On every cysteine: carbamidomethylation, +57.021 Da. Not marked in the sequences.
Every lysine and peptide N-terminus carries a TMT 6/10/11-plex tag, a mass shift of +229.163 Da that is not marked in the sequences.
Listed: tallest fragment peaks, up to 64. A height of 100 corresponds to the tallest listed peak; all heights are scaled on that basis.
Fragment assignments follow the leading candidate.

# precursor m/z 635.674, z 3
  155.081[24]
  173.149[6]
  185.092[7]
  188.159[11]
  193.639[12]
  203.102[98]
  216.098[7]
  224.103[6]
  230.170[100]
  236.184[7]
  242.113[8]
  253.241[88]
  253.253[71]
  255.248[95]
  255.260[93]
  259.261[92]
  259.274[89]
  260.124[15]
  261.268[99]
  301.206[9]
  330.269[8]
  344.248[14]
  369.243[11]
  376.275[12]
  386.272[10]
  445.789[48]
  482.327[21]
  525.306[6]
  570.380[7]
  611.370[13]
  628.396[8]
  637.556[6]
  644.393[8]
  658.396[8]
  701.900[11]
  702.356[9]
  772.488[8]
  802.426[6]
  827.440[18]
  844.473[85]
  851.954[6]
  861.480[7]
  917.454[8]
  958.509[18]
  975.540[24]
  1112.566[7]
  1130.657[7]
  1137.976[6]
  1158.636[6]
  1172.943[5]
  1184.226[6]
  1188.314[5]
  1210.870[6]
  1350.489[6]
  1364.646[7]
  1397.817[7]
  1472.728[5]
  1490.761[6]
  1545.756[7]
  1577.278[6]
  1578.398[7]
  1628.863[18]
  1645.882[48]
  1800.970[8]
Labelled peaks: 185.092 [y_2-H2O], 193.639 [b_1++], 203.102 [y_2], 230.170 [intact tag], 242.113 [y_3-H2O], 260.124 [y_3], 386.272 [b_1], 482.327 [b_2-NH3], 611.370 [b_3-NH3], 628.396 [b_3], 658.396 [b_7++], 701.900 [b_8++], 827.440 [b_5-NH3], 844.473 [b_5], 851.954 [b_11++], 958.509 [b_6], 1628.863 [b_10-NH3], 1645.882 [b_10]
Peptide: RIETDNKSQDGPS
Probability: 99%
Mods: only the fixed ones | Monoisotopic mass: 1904.0005 Da | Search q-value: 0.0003 | From protein: Mitochondrial import inner membrane translocase subunit TIM16 (MGAL_10B064339, A0A8B6DLJ7) | Stretches of unproven order: I2-E3, T4-D5, Q9-D10, P12-S13

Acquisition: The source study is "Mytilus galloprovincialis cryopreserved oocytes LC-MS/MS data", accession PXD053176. The sample comes from Mytilus galloprovincialis. The study tests how two cryoprotectants, dimethyl sulfoxide and ethylene glycol, affect Mediterranean mussel oocytes, either alone with flash freezing or followed by monitored slow freezing, against seawater controls. Oocytes from four females were split into five treatments. The 20 samples were TMT-labelled and pooled, so each run holds a mix of conditions. The digesting enzyme was trypsin. Acquired on LTQ Orbitrap Elite.